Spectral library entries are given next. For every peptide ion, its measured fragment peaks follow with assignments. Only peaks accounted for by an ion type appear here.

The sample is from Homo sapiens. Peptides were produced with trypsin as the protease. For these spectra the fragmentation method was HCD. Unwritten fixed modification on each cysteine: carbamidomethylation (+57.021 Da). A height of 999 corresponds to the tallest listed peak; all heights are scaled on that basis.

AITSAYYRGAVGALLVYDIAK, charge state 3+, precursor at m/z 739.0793
129.102 [52] [y1-18]
130.087 [52] [y1-17]
136.076 [69] [immonium Y]
147.113 [72] [y1]
157.134 [780] [a2]
185.129 [439] [b2]
218.150 [118] [y2]
242.151 [48] [internal GAL]
286.178 [58] [b3]
331.236 [91] [y3]
609.324 [328] [y5]
708.395 [368] [y6]
804.956 [72] [y15^2]
821.474 [311] [y7]
886.487 [97] [y16^2]
922.008 [108] [y17^2]
934.563 [79] [y8]
965.522 [291] [y18^2]
1016.052 [999] [y19^2]
1054.524 [86] [b10]
1062.625 [193] [y10]
1281.654 [94] [b13]
Assignment confidence: high

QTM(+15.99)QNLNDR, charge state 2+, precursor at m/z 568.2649
101.072 [156] [a1]
175.120 [518] [y1]
202.120 [115] [a2]
212.104 [243] [b2-18]
213.089 [63] [b2-17]
230.115 [106] [b2]
243.110 [29] [internal QN]
249.092 [26] [internal TM(+15.99)]
276.103 [88] [internal M(+15.99)Q]
290.147 [203] [y2]
313.152 [66] [b3-64]
359.140 [56] [b3-18]
360.125 [194] [b3-17]
371.187 [18] [y6-18^2]
377.150 [147] [b3]
387.165 [71] [y3-17]
390.146 [15] [internal M(+15.99)QN]
404.191 [514] [y3]
421.711 [52] [y7-64^2]
441.212 [16] [b4-64]
445.197 [91] [y7-17^2]
453.712 [75] [y7^2]
487.202 [47] [b4-18]
488.185 [53] [b4-17]
495.725 [19] [y8-17^2]
504.235 [17] [y8^2]
517.276 [479] [y4]
559.260 [999] [parent-18^2]
602.228 [52] [b5-17]
613.309 [17] [y5-18]
614.294 [113] [y5-17]
631.320 [687] [y5]
715.315 [23] [b6-17]
741.373 [18] [y6-18]
742.353 [334] [y6-17]
759.379 [610] [y6]
842.416 [380] [y7-64]
906.417 [238] [y7]
1007.463 [80] [y8]
Assignment confidence: high

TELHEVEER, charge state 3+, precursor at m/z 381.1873
102.056 [164] [immonium E]
110.072 [376] [immonium H]
112.087 [23] [immonium R-17]
158.093 [22] [y1-17]
175.119 [191] [y1]
203.103 [469] [a2]
213.087 [88] [b2-18]
223.156 [84] [internal LH-28]
231.098 [141] [b2]
249.099 [20] [internal HE-18]
251.150 [309] [internal LH]
267.109 [54] [internal HE]
304.162 [340] [y2]
399.691 [999] [y6^2]
415.193 [49] [y3-18]
433.204 [293] [y3]
447.228 [26] [y7-18^2]
453.246 [16] [a4]
456.232 [417] [y7^2]
463.230 [20] [b4-18]
481.241 [49] [b4]
509.236 [14] [internal ELHE]
511.749 [428] [y8-18^2]
520.754 [265] [y8^2]
532.273 [351] [y4]
610.284 [26] [b5]
643.305 [90] [y5-18]
661.316 [852] [y5]
798.375 [157] [y6]
Assignment confidence: high